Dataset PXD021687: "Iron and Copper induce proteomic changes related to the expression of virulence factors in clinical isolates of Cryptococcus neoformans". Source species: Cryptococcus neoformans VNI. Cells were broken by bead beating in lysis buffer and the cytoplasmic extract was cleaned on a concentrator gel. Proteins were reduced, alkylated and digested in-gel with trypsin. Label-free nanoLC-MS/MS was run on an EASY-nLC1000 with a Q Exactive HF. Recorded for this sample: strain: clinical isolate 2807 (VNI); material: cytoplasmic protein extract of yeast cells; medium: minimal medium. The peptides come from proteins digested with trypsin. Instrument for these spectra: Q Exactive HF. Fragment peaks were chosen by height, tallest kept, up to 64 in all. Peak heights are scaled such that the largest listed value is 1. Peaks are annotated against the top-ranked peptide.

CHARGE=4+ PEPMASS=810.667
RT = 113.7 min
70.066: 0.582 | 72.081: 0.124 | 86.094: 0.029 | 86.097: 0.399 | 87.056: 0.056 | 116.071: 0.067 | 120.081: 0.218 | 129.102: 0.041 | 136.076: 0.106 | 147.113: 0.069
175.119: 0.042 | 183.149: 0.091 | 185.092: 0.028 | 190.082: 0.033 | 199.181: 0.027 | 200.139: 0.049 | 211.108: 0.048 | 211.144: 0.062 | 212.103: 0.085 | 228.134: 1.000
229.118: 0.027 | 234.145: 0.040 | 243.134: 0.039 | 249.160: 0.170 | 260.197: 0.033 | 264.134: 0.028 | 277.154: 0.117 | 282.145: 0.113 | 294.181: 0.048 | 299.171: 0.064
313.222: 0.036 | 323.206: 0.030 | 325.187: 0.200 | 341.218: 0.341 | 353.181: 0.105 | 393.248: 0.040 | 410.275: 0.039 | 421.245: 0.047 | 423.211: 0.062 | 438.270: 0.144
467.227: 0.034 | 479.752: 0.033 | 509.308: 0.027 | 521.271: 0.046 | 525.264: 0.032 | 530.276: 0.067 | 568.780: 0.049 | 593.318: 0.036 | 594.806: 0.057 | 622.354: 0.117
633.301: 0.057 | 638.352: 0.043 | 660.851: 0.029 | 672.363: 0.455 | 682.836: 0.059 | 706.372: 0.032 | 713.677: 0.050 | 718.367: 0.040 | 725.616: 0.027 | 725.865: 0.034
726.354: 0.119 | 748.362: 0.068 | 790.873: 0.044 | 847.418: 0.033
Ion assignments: 175.119: y1; 525.264: y10^2+; 568.780: y11^2+; 633.301: y12^2+; 682.836: y13^2+; 726.354: y14^2+; 790.873: y15^2+; 847.418: y16^2+; 725.616: y28^4+; 228.134: b2; 341.218: b3; 438.270: b4; 622.354: b6; 211.108: b2-NH3; 323.206: b3-H2O; 421.245: b4-NH3; 200.139: a2; 313.222: a3; 410.275: a4; 183.149: internal LP-CO; 185.092: internal PS; 211.144: internal LP; 212.103: internal NP; 229.118: internal VE; 243.134: internal LE; 264.134: internal PPS-H2O; 282.145: internal PPS; 299.171: internal VQA; 325.187: internal NLP; 353.181: internal SPPA; 467.227: internal PPASN; 70.066: imm(P); 72.081: imm(V); 86.097: imm(L/I); 87.056: imm(N); 120.081: imm(F); 725.865: y28^4+ iso1
Matches:
1. LNLPPSPPASNPLTFLESVESGHSAHSVQAR: 90%
PTMs: none | Monoisotopic mass: 3238.6371 Da | Source protein: 3'(2'),5'-bisphosphate nucleotidase (CNAG_07354, J9VIS3) | Protein positions: 214-244 | Species: Cryptococcus neoformans | Observed mass: 3238.639 Da